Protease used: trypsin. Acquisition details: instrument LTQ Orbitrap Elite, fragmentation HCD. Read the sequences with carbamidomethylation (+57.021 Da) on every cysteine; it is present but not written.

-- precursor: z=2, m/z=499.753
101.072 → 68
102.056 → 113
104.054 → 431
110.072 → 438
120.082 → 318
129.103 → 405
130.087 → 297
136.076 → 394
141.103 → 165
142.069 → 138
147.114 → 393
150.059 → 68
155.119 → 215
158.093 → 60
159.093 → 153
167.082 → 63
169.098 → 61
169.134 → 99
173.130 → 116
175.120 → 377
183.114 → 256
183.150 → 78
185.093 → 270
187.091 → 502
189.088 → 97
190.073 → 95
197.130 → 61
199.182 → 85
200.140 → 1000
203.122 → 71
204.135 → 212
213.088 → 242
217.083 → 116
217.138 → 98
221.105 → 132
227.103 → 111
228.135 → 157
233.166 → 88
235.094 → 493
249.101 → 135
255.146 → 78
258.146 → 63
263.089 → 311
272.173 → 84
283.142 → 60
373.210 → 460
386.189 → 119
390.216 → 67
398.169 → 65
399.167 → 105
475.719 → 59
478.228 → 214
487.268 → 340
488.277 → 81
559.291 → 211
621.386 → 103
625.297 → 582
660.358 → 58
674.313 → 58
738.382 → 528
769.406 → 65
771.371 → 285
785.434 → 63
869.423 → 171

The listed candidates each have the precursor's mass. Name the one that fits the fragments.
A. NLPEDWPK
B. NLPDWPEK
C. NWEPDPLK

B, namely NLPDWPEK.

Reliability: very strong, 99%
Peaks accounted for: 200.140 -> a2 | 373.210 -> y3 | 129.103 -> y1-H2O | 147.114 -> y1 | 130.087 -> y1-NH3 | 771.371 -> y6 | 559.291 -> y4 | 228.135 -> b2 | 159.093 -> Imm-W | 386.189 -> y6++ | 102.056 -> Imm-E | 399.167 -> internal PDW | 258.146 -> y2-H2O | 674.313 -> y5
Probably co-isolated: DPANIPWGK, 2+, precursor 499.26. Ions: 204.135 -> y2 | 213.088 -> b2 | 390.216 -> y3 | 398.169 -> b4 | 487.268 -> y4 | 785.434 -> y7